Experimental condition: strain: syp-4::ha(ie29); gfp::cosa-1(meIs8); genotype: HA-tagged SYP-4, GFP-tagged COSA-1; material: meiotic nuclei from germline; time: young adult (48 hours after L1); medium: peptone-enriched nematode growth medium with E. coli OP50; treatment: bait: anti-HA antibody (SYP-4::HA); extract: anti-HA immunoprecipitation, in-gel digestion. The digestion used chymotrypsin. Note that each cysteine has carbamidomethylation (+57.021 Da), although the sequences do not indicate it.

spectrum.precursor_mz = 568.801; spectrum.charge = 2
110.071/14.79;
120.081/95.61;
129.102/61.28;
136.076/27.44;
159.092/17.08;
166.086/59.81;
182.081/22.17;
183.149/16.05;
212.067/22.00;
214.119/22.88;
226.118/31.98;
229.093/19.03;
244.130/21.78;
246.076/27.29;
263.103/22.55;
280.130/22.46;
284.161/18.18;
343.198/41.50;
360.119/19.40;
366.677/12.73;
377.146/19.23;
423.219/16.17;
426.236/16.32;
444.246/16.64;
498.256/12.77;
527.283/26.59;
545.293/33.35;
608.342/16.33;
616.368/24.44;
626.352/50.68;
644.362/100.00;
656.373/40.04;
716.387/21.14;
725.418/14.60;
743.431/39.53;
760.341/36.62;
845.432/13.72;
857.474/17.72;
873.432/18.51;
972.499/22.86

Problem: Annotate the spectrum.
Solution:
  166.09 y1+
  280.13 y2+
  244.13 b2+
  343.20 b3+
  444.25 b4+
  545.29 b5+
  644.36 b6+
  743.43 b7+
  857.47 b8+
  263.10 y2-NH3+
  377.15 y3-NH3+
  226.12 b2-H2O+
  426.24 b4-H2O+
  527.28 b5-H2O+
  626.35 b6-H2O+
  725.42 b7-H2O+
  616.37 a6+
  214.12 int VN
  229.09 int NN
  120.08 imm(F)

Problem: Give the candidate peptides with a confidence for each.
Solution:
  KDVTTVVNNF (confidence 99%)

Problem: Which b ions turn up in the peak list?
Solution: b2, b3, b4, b5, b6, b7 and b8.

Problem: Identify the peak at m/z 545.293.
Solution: m/z 545.293 = b5+; the first 5 residues (KDVTT), charge 1+.